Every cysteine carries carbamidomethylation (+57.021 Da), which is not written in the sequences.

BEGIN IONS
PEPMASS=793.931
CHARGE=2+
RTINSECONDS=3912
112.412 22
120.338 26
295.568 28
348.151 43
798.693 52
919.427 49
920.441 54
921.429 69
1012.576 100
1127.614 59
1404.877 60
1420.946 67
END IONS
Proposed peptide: SPYINPVSGLVVADR 60%
Measured neutral mass: 1585.847 Da
Annotation: {"1012.58": "y(10)", "348.15": "b(3)", "1127.61": "b(11)"}

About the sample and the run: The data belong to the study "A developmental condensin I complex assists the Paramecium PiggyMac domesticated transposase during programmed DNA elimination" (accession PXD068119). Taxon: Paramecium tetraurelia. The proteins were cleaved with trypsin. Analysis was carried out on timsTOF Pro 2.